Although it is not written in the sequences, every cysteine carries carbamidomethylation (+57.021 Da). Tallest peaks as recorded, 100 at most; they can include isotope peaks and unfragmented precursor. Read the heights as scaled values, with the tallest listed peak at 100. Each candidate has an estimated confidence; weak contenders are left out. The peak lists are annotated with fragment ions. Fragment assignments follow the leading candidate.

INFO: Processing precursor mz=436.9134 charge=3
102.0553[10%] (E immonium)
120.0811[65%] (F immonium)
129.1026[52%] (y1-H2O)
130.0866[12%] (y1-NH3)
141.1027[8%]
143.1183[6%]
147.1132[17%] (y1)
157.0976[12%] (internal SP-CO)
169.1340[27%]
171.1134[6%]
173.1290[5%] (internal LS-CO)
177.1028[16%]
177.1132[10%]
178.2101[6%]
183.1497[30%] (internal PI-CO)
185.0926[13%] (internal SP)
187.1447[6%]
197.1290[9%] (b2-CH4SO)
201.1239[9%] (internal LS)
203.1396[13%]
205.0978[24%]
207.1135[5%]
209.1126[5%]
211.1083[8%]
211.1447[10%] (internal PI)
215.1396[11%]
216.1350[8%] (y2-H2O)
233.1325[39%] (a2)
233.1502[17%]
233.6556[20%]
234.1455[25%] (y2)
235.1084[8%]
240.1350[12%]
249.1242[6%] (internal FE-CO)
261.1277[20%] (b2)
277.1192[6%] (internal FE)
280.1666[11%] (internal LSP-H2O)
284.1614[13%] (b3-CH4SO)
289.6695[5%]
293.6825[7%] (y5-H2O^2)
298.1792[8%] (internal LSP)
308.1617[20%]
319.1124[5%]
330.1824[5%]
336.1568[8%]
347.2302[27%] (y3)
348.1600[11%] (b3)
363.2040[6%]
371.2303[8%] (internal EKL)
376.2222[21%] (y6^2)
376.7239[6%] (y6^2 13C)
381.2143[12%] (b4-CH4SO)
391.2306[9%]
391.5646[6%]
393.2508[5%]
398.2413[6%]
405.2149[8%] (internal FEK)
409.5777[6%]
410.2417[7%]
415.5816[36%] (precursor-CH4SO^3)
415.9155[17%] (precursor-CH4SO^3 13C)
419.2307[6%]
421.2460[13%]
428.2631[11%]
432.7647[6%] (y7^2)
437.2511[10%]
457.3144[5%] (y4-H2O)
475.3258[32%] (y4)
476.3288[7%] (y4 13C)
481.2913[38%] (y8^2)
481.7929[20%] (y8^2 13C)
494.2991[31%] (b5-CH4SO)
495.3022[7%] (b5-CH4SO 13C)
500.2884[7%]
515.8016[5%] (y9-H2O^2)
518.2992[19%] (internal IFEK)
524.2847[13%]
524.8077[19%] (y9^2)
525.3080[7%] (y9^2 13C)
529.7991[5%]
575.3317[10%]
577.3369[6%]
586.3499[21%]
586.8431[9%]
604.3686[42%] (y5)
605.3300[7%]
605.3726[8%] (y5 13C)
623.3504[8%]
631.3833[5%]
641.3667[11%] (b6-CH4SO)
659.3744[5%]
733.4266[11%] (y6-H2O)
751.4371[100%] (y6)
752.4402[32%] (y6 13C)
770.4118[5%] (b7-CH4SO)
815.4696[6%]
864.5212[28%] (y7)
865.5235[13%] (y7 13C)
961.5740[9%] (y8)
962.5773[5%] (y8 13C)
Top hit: M[Oxidation]LSPIFEKLSK
Match probability: 99%
Modified residues: oxidation on M1; Theoretical neutral mass: 1307.7159 Da; Share of listed intensity explained: 69%; Observed mass: 1307.718 Da; Stretches of unproven order: M1-L2

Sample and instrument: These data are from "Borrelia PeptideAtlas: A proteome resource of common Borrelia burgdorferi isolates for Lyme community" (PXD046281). The sample originates from Borreliella burgdorferi. The sample: run type: fraction series; strain: B31-5A4; extract: total proteome, high pH reversed-phase fractionation; fraction: fraction 12.